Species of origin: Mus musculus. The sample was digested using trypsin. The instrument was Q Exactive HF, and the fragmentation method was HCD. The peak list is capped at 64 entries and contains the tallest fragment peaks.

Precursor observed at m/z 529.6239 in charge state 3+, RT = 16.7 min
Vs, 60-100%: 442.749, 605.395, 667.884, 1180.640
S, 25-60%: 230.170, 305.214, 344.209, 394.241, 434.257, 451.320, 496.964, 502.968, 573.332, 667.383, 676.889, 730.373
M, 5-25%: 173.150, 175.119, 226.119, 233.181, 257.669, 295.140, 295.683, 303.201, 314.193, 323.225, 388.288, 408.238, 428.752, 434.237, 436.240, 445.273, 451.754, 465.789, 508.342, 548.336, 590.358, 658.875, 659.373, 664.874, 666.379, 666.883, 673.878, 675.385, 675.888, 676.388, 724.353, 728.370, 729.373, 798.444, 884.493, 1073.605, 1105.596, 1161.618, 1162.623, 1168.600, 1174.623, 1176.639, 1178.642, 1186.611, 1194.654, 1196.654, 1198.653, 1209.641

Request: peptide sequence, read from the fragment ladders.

The precursor m/z of 529.6239 at charge 3+ translates to a neutral mass of 1585.850 Da.

Series: y; read from: C-terminus; start: water plus a proton (19.018):
y1 451.320: +432.302 = K(+304.21)
y2 508.342: +57.022 = G
y3 605.395: +97.053 = P
Between the last y ion and the whole peptide (MH+): 981.46 = a gap (residues unknown)

From a start of one proton (1.007), the b ions read from the N-terminal end:
b1 434.257: +433.250 = E with the terminal +304.21
b2 590.358: +156.101 = R

b 590.358 plus y 605.395 differs from the neutral mass plus two protons by 392.11 = a gap (residues unknown)

Together the steps give [TMTpro]-ER[gap 392.11]PGK[TMTpro], with each open stretch written as its mass.

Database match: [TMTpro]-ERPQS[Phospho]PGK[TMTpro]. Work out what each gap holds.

Gap 392.11 -> PQS[Phospho] (392.110)
Total: 1585.847 Da calculated, 1585.850 Da from the precursor.

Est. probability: 0.99
Fragment assignments: b2 2+ = 295.683; y3 2+ = 303.201; intact tag = 305.214; b3 2+ = 344.209; b4 2+ = 408.238; b1 = 434.257; b5-H3PO4 2+ = 442.749; y1 = 451.320; p-H3PO4 3+ = 496.964; y2 = 508.342; b2-NH3 = 573.332; b2 = 590.358; y3 = 605.395; b4-NH3 = 798.444; b5-H3PO4 = 884.493